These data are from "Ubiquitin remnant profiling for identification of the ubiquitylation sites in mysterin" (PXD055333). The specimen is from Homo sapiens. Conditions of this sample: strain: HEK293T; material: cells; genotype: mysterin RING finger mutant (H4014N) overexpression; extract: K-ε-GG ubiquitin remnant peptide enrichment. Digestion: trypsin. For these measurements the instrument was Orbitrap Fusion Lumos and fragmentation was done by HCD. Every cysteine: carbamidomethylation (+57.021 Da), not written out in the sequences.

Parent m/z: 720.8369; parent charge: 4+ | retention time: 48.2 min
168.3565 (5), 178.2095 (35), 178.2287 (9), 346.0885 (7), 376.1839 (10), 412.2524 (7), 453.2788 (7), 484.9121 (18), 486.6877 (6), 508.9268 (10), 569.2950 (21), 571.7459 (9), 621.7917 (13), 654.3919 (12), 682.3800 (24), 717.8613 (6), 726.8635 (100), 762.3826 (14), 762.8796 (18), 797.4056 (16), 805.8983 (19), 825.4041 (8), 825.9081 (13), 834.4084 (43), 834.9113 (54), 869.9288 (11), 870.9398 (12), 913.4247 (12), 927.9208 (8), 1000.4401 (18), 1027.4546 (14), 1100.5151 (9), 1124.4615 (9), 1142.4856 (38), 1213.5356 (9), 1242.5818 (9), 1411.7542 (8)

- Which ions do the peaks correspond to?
  346.0885  int(DDD)
376.1839  y3
453.2788  int(PLK(gg))
484.9121  y12³⁺
569.2950  b5
571.7459  b10²⁺
621.7917  y10²⁺
682.3800  b6
717.8613  y12-H2O²⁺
726.8635  y12²⁺
762.3826  y13²⁺
762.8796  y13²⁺ iso1
797.4056  b7
805.8983  y14²⁺
825.4041  y15-H2O²⁺
825.9081  y15-H2O²⁺ iso1
834.4084  y15²⁺
834.9113  y15²⁺ iso1
869.9288  y16²⁺
1000.4401  y9
1027.4546  b9
1142.4856  b10
1242.5818  y10

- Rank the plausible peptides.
  KPEDVLDDDDAGSAPLK(gg)SSGQHQNDK (almost certain, 99%)

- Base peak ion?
  Peak at m/z 726.8635, assigned y12²⁺: the last 12 residues (PLKSSGQHQNDK), charge 2+.

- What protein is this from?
  Basigin (BSG, P35613), residues 350 to 375.

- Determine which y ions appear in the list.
  y3, y9, y10, y12, y13, y14, y15 and y16.